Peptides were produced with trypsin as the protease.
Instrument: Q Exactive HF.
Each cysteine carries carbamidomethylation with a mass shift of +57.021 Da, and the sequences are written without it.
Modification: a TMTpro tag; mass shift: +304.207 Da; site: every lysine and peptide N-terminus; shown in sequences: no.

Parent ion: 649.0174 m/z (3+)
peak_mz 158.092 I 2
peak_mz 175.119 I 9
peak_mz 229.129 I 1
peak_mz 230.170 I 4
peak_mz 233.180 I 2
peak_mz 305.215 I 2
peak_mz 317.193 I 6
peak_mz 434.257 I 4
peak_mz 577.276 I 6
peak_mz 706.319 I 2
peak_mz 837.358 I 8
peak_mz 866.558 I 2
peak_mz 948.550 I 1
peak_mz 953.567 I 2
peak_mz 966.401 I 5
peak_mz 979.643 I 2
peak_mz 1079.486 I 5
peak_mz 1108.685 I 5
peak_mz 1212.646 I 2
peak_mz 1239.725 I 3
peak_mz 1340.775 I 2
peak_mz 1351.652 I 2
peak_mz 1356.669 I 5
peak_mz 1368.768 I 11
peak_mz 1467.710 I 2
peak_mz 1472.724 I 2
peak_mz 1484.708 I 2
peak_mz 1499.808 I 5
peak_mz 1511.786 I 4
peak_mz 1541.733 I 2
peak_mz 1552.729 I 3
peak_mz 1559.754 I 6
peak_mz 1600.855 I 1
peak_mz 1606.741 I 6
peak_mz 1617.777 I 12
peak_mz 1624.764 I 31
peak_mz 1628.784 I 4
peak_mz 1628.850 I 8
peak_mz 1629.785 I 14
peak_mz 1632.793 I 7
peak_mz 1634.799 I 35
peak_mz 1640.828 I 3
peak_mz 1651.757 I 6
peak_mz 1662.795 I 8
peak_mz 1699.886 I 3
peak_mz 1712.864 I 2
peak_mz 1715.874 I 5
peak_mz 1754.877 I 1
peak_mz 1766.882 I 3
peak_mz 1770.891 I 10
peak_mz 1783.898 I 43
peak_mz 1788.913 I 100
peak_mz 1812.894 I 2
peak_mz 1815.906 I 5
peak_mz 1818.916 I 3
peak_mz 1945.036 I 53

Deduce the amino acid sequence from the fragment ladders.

From precursor m/z 649.0174 and charge 3+, the neutral mass comes to 1944.030 Da.

Series: y; read from: C-terminus; start: water plus a proton (19.018):
y1 175.119: +156.101 = R
y3 317.193: +142.074 = tentatively A + A
y5 577.276: +260.083 = maybe E + M; order not shown
y6 706.319: +129.043 = E
y7 837.358: +131.039 = M
y8 966.401: +129.043 = E
y9 1079.486: +113.085 = L/I
y10 1511.786: +432.300 = K(+304.21)
From the last y ion to the whole peptide (MH+): 433.25 = E with the terminal +304.21

b ions in order from the N-terminus, measured from a proton (1.007):
b1 434.257: +433.250 = E with the terminal +304.21
b2 866.558: +432.301 = K(+304.21)
b3 979.643: +113.085 = L/I
b4 1108.685: +129.042 = E
b5 1239.725: +131.040 = M
b6 1368.768: +129.043 = E
b7 1499.808: +131.040 = M
b8 1628.850: +129.042 = E
b9 1699.886: +71.036 = A
Last b ion to MH+ minus water: 227.14 = maybe A + R, or L/I + N, or Q + V; order not shown

b 1699.886 plus y 175.119 differs from the neutral mass plus two protons by 71.04 = A

EKLEMEMEAAR is the matched peptide, and its calculated mass is 1944.031 Da. Note that the steps do not separate L from I.

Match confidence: very strong, 99%
What each peak is: y1-NH3 at 158.09; y1 at 175.12; y2-NH3 at 229.13; intact tag at 305.22; y3 at 317.19; b1 at 434.26; y5 at 577.28; y6 at 706.32; y7 at 837.36; b2 at 866.56; y8 at 966.40; b3 at 979.64; y9 at 1079.49; b4 at 1108.69; b5 at 1239.73; a6 at 1340.78; b6 at 1368.77; b7 at 1499.81; y10 at 1511.79; a8 at 1600.86; b8 at 1628.85; b9 at 1699.89; prec at 1945.04